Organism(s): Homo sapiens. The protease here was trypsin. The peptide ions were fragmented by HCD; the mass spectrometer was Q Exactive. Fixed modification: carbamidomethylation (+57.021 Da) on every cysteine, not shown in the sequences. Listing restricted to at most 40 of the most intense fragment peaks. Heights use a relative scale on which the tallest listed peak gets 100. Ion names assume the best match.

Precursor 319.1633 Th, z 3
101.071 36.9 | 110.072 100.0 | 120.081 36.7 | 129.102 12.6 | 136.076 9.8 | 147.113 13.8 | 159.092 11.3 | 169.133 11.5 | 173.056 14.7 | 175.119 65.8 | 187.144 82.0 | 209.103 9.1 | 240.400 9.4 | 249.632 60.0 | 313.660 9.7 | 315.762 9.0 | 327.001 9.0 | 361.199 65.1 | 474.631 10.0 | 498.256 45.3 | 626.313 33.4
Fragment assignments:
  110.072 imm H
  187.144 a2
  175.119 y1
  361.199 y2
  249.632 y3++
  498.256 y3
  626.313 y5
  173.056 DG internal
  159.092 imm W
  313.660 y5++
  209.103 AH internal
Peptide candidates:
* TLDGAHWR, 98%
Calculated monoisotopic mass: 954.4672 Da | Backbone bonds with an ion: 4 of 7 | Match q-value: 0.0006 | Taxon: Homo sapiens